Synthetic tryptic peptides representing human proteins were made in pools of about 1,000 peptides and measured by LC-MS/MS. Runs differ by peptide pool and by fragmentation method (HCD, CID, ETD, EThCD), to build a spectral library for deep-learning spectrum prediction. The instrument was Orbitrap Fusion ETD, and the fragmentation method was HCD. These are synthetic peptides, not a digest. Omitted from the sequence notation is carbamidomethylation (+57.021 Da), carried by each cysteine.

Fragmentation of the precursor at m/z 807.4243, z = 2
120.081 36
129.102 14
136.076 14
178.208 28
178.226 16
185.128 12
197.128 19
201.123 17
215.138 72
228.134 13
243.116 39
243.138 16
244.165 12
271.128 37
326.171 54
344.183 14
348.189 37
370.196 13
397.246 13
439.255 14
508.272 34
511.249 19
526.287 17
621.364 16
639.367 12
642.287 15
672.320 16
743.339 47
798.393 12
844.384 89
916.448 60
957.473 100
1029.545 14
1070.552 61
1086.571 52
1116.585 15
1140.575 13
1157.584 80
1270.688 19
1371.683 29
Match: ELTLSLLTTMYNSK (confidence 99%)
Precursor mass error: -2.6 ppm; Explained intensity: 62%; Bond coverage: 10 of 13; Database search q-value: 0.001; Measured neutral mass: 1612.834 Da
Annotation:
m/z 129.102: y1-H2O
m/z 136.076: immonium Y
m/z 201.123: internal LS
m/z 215.138: a2
m/z 243.138: b2
m/z 326.171: b3-H2O
m/z 344.183: b3
m/z 348.189: y3
m/z 439.255: b4-H2O
m/z 511.249: y4
m/z 526.287: b5-H2O
m/z 639.367: b6-H2O
m/z 642.287: y5
m/z 743.339: y6
m/z 844.384: y7
m/z 957.473: y8
m/z 1070.552: y9
m/z 1140.575: y10-NH3
m/z 1157.584: y10
m/z 1270.688: y11
m/z 1371.683: y12